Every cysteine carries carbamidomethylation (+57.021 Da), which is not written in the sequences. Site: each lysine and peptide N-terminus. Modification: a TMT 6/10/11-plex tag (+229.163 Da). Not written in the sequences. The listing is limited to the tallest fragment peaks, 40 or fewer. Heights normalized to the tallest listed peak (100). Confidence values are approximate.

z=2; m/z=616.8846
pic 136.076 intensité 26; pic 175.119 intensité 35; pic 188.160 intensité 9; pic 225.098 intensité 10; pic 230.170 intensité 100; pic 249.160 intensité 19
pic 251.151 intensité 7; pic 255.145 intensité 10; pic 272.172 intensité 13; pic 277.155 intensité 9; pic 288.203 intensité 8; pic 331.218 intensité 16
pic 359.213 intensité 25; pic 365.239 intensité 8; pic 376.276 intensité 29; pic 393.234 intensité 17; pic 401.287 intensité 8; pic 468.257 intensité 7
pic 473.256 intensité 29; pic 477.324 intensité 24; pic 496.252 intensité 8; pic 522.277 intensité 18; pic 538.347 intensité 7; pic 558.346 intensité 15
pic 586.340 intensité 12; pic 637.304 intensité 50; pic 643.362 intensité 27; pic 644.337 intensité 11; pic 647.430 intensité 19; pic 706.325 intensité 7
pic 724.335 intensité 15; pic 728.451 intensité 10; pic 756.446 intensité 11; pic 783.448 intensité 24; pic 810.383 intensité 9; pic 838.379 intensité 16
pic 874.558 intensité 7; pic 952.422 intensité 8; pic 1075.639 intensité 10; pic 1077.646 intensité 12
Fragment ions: intact tag (230.170) | a1 (331.218) | b1 (359.213) | y1 (376.276) | b2 (473.256) | y2 (477.324) | a3 (558.346) | b3 (586.340) | b4 (643.362) | y4 (647.430) | a5 (728.451) | b5 (756.446) | y6 (874.558)
ID: ENLGITK
Confidence: very high, 99%
Precursor error: +0.4 ppm; Intensity explained: 46%

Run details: In terms of species, the sample is from Mus musculus. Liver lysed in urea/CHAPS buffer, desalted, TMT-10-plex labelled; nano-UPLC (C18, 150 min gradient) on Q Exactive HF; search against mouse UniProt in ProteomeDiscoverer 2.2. Recorded for this sample: material: liver. Protease: trypsin. Spectrometer: Q Exactive HF.